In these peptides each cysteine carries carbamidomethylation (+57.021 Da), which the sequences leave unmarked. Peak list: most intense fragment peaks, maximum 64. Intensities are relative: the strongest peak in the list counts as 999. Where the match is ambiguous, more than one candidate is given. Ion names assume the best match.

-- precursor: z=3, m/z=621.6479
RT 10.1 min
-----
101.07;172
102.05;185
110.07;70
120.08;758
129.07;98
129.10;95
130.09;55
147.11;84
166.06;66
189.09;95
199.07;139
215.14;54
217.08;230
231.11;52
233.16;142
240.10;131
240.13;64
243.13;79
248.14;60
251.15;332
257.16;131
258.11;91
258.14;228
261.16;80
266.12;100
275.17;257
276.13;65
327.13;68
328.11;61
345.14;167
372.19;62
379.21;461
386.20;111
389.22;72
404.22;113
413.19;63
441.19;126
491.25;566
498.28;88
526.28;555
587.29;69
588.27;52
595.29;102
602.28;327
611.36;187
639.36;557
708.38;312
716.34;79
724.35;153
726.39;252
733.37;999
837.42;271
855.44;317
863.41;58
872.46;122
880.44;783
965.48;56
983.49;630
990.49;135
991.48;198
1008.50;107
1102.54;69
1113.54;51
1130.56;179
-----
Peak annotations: 147.11: y(1) | 275.17: y(2) | 404.22: y(3) | 491.25: y(4) | 733.37: y(6) | 880.44: y(7) | 1008.50: y(8) | 251.15: b(2) | 379.21: b(3) | 526.28: b(4) | 639.36: b(5) | 726.39: b(6) | 855.44: b(7) | 983.49: b(8) | 1130.56: b(9) | 129.10: y(1)-H2O | 130.09: y(1)-NH3 | 257.16: y(2)-H2O | 258.14: y(2)-NH3 | 386.20: y(3)-H2O | 602.28: y(5)-H2O | 716.34: y(6)-NH3 | 863.41: y(7)-NH3 | 990.49: y(8)-H2O | 991.48: y(8)-NH3 | 708.38: b(6)-H2O | 837.42: b(7)-H2O | 965.48: b(8)-H2O | 1113.54: b(9)-NH3 | 498.28: a(4) | 611.36: a(5) | 189.09: internal-SE-CO | 199.07: internal-SE-H2O | 215.14: internal-LE-CO | 217.08: internal-SE | 233.16: internal-FL-CO | 240.10: internal-EQ-H2O | 243.13: internal-LE | 248.14: internal-QF-CO | 258.11: internal-EQ | 261.16: internal-FL | 266.12: internal-HQ | 276.13: internal-QF | 327.13: internal-SEQ-H2O | 345.14: internal-SEQ | 389.22: internal-QFL | 413.19: internal-HQF | 101.07: imm. Q | 102.05: imm. E | 110.07: imm. H | 120.08: imm. F
Match: IHQFLSEQFLESEQK
Confidence: high
Also possible: none in contention
Elemental formula: C84H127N21O27 | Calculated mass: 1861.9210 Da | Matched intensity: 91% | Cleavages seen: 12 of 14 | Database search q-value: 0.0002 | Neutral mass: 1861.922 Da

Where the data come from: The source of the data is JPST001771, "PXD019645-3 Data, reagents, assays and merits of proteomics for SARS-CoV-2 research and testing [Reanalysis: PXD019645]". The sample: material: cells. Protease for the digest: trypsin. The instrument was Orbitrap Fusion Lumos.